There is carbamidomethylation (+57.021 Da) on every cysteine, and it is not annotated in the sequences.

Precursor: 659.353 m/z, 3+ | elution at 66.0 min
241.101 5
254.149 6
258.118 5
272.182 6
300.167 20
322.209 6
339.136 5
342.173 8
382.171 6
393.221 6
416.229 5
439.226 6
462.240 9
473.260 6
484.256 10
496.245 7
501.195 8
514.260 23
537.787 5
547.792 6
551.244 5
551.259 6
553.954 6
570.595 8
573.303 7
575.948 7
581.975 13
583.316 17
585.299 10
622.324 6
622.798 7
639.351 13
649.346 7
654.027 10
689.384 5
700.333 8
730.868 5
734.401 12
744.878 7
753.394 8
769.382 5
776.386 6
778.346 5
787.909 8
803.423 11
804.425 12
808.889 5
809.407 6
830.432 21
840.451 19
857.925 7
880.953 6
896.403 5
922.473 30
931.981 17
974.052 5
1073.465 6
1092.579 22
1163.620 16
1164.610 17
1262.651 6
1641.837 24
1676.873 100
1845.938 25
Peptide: LWATNNIAGLTSHLEHAK (confidence 99%)
Theoretical neutral mass: 1975.0276 Da
Share of listed intensity explained: 43%
Backbone bonds with an ion: 9 of 17
Source protein: Putative membrane protein (SAMN05444388_104212, A0A1M5ML25)
Species: Flavobacterium johnsoniae
Measured neutral mass: 1975.037 Da
Residues whose order the peaks leave open: T4-N6, G9-L10, T11-S12, H13-L14, E15-K18
Peak assignments:
241.101 5 none
254.149 6 none
258.118 5 none
272.182 6 none
300.167 20 b2
322.209 6 none
339.136 5 none
342.173 8 none
382.171 6 none
393.221 6 none
416.229 5 none
439.226 6 none
462.240 9 none
473.260 6 none
484.256 10 y4
496.245 7 none
501.195 8 none
514.260 23 none
537.787 5 y10-H2O(2+)
547.792 6 none
551.244 5 none
551.259 6 none
553.954 6 none
570.595 8 none
573.303 7 y11-H2O(2+)
575.948 7 none
581.975 13 none
583.316 17 none
585.299 10 none
622.324 6 none
622.798 7 none
639.351 13 none
649.346 7 none
654.027 10 none
689.384 5 none
700.333 8 b6
730.868 5 none
734.401 12 y6
744.878 7 none
753.394 8 none
769.382 5 none
776.386 6 none
778.346 5 none
787.909 8 none
803.423 11 y15(2+)
804.425 12 none
808.889 5 none
809.407 6 none
830.432 21 y16-NH3(2+)
840.451 19 none
857.925 7 none
880.953 6 none
896.403 5 none
922.473 30 y8
931.981 17 y17(2+)
974.052 5 none
1073.465 6 none
1092.579 22 y10
1163.620 16 y11
1164.610 17 none
1262.651 6 none
1641.837 24 none
1676.873 100 y16
1845.938 25 y17-NH3

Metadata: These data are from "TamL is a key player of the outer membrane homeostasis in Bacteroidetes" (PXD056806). Taxonomy: Flavobacterium johnsoniae. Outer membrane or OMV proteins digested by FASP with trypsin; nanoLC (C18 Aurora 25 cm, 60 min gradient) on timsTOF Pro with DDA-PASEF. Protease for the digest: trypsin. Instrument = timsTOF Pro.